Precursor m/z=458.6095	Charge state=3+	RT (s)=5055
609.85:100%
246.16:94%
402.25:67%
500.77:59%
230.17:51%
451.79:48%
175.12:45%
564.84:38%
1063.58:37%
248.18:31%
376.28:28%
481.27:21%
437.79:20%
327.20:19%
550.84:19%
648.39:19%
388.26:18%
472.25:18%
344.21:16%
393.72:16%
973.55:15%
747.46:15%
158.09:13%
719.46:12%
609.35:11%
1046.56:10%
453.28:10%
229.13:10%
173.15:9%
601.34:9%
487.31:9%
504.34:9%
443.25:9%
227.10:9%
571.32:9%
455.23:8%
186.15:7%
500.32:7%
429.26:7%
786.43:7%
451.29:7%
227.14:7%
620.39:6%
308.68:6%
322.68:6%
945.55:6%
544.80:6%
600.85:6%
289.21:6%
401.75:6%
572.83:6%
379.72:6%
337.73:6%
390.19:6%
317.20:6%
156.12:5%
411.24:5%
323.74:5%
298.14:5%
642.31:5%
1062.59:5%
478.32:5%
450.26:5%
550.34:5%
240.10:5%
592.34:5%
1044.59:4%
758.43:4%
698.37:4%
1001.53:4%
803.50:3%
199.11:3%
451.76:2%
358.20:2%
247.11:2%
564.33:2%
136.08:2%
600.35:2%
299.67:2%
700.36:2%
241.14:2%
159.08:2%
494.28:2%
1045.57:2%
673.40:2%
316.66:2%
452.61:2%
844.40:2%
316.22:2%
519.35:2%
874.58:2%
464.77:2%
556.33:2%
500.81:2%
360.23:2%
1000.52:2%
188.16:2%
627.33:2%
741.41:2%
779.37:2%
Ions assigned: y1 +R = 175.12 | y2 +A = 246.16 | y4 +PE = 472.25 | y5 +V = 571.32 | y6 +E = 700.36 | b1 +[+229.1629]-S = 317.20 | b2^2+ +K[+229.1629] = 337.73 | b3 +E = 803.50 | b3^2+ = 402.25 | b4^2+ +V = 451.79 | b5^2+ +P = 500.32 | b6^2+ +E = 564.84 | b7^2+ +A = 600.35 | y1-17 = 158.09 | y2-17 = 229.13 | y4-17 = 455.23 | a1 = 289.21 | p-18^3+ = 452.61 | int. PEA = 298.14 | cleaved tag = 230.17
Top candidate: [+229.1629]-SK[+229.1629]EVPEAR 99%
PTMs: a TMT 6/10/11-plex tag on the N-terminus and a TMT 6/10/11-plex tag on K2; Chemical formula: C54[13C]8H106N14[15N]2O18; Monoisotopic mass: 1372.8080 Da; Intensity explained: 37%; Backbone bonds with an ion: 7 of 7; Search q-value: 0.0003; Protein match: Apolipoprotein B-100 (APOB, P04114); Protein's organism: Homo sapiens; Neutral mass: 1372.807 Da; Residues the ladder does not order: none

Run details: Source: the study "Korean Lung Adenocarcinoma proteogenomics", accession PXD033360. Species of origin: Homo sapiens. Sample conditions: material: lung tissue; clinical group: never-smoker lung adenocarcinoma without EGFR or ALK alteration; extract: tryptic peptides, high-pH reversed-phase fraction, global proteome; fraction: 15. The protein sample was treated with trypsin for digestion. MS/MS on Q Exactive, fragmentation by HCD.